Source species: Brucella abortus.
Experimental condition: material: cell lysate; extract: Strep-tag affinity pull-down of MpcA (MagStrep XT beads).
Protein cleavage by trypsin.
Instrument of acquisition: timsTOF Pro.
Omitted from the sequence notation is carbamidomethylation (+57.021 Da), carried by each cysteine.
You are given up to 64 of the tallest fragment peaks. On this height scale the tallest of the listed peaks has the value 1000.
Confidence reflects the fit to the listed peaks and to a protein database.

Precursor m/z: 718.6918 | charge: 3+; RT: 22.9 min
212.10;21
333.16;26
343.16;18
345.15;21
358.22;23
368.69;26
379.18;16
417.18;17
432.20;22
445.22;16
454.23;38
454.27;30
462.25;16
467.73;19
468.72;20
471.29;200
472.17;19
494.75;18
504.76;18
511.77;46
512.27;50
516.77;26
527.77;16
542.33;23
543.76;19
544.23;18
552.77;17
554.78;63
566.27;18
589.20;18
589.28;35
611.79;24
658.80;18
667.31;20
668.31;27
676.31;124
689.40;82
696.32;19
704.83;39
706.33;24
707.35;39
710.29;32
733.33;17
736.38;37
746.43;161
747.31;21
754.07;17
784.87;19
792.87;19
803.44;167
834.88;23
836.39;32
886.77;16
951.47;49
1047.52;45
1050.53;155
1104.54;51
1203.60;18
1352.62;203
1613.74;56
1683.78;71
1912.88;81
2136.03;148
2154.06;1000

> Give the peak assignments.
333.16	int GGFA
368.69	b7^2
454.27	y4-NH3
467.73	b9-NH3^2
471.29	y4
516.77	b10-H2O^2
542.33	y5
543.76	y11-H2O^2
552.77	y11^2
611.79	b12^2
667.31	b13-H2O^2
676.31	b13^2
689.40	y6
696.32	b14-NH3^2
704.83	b14^2
733.33	b15^2
736.38	b7
746.43	y7
803.44	y8
951.47	b9
1047.52	y10
1050.53	b10
1104.54	y11
1203.60	y12
1683.78	b17
1912.88	y19
2154.06	precursor

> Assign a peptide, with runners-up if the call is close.
LKDAGHNTNVGDEGGFAPNLK
ID confidence: confident, 99%

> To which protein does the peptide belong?
Enolase (eno, Q57D07), residues 192 to 212.